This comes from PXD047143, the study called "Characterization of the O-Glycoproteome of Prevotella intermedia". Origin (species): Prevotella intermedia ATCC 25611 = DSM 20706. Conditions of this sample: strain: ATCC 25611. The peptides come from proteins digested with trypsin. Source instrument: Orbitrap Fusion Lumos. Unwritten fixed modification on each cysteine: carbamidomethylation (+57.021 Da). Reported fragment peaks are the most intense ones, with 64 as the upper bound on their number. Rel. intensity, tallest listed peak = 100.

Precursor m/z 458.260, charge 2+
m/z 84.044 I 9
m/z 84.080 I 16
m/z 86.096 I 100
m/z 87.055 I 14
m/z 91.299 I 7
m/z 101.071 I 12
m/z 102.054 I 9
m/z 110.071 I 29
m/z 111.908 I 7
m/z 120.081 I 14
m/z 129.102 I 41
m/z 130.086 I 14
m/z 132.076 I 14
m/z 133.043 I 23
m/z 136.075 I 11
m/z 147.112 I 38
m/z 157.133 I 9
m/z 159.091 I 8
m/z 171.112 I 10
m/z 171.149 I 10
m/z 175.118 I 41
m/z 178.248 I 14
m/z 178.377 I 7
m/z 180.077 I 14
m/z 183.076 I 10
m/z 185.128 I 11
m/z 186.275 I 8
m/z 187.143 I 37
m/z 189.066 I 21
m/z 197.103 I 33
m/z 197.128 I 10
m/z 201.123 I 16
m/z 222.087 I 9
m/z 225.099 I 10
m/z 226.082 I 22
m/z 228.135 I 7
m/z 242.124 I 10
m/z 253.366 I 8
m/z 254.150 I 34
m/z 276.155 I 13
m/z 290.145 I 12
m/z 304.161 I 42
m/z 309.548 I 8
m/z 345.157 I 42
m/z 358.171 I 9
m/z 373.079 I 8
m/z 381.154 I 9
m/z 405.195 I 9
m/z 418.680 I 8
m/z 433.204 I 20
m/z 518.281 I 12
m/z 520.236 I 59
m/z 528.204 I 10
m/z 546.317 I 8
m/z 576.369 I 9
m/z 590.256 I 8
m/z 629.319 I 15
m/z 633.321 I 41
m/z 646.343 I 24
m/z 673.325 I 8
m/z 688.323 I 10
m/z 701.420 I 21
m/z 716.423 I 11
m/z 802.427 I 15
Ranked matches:
1) LGVQIEEK, 99%
Modified residues: none | Molecular formula: C40H70N10O14 | Monoisotopic mass: 914.5073 Da | Intensity explained: 29% | Protein: UDP-N-acetylglucosamine 1-carboxyvinyltransferase (murA, A0A246EV77) | Order taken from the database: none
Labelled peaks: 147.112 [y1] | 276.155 [y2] | 405.195 [y3] | 518.281 [y4] | 646.343 [y5] | 802.427 [y7] | 171.112 [b2] | 129.102 [y1-18] | 130.086 [y1-17] | 629.319 [y5-17] | 84.044 [E-18 immonium] | 84.080 [K-17 immonium] | 86.096 [L/I immonium] | 101.071 [Q immonium] | 102.054 [E immonium]